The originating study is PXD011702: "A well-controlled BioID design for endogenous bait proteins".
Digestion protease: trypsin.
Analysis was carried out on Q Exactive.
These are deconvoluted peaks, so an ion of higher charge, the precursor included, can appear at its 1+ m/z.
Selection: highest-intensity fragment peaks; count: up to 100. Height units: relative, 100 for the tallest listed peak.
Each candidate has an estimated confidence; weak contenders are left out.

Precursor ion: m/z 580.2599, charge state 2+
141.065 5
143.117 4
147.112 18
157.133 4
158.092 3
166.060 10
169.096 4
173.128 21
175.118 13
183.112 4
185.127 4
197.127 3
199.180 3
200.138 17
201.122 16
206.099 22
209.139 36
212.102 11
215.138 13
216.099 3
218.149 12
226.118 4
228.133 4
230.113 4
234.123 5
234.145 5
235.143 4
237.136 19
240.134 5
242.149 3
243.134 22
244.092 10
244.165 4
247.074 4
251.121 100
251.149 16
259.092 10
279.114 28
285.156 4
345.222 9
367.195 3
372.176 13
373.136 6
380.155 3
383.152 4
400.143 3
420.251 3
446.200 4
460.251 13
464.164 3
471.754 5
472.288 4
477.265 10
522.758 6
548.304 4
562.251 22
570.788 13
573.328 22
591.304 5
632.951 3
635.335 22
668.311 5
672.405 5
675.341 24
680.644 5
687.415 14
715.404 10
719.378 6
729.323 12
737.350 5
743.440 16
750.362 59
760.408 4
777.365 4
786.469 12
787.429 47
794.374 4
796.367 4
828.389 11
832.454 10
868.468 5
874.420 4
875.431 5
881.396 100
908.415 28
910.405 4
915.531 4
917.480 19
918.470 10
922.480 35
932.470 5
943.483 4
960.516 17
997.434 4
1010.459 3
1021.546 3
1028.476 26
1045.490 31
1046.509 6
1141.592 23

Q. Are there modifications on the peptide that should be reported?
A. None.

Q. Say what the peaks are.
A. 147.112 (y1), 216.099 (internal-SAG), 234.145 (y2), 251.121 (a2), 279.114 (b2), 420.251 (y4), 477.265 (y5), 548.304 (y6), 635.335 (y7), 750.362 (y8), 881.396 (y9), 1010.459 (y10-18), 1028.476 (y10)

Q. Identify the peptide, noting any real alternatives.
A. MFMDSAGSVSK
Assignment confidence: almost certain

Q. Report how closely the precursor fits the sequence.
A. Calc. m/z 580.2597, error +0.3 ppm.

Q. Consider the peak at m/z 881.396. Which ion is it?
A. What appears at m/z 881.396 is y9, namely the last 9 residues (MDSAGSVSK), charge 1+.